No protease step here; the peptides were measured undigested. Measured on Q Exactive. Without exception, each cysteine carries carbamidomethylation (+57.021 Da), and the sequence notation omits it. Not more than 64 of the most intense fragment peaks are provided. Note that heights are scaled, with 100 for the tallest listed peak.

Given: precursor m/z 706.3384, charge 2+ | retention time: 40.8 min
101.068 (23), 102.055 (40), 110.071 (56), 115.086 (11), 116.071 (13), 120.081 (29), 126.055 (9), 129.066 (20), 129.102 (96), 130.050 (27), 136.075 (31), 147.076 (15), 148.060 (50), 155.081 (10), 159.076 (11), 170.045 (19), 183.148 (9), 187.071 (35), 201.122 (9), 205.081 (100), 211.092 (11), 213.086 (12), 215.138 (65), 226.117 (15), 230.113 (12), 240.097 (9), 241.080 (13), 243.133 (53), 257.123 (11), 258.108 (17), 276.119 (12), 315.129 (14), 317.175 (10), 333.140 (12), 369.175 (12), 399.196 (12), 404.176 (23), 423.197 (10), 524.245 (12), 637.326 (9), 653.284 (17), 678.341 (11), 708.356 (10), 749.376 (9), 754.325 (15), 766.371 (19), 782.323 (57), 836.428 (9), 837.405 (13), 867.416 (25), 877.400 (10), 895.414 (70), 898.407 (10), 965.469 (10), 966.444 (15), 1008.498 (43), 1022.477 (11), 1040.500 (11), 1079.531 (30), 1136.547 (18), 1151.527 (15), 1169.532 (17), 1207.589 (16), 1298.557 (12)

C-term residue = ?
Residue: glutamate (E).

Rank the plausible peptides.
#1 IEESGEHIIAGAGE - good

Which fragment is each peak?
y1 148.060
y2 205.081
y3 276.119
y4 333.140
y5 404.176
y11 1040.500
y12 1169.532
b2 243.133
b7 782.323
b8 895.414
b9 1008.498
b10 1079.531
b11 1136.547
b12 1207.589
y1-H2O 130.050
y2-H2O 187.071
y3-H2O 258.108
y4-H2O 315.129
y11-H2O 1022.477
y12-H2O 1151.527
b8-H2O 877.400
a2 215.138
a8 867.416
int AG 129.066
int AGAG 257.123
imm(E) 102.055
imm(H) 110.071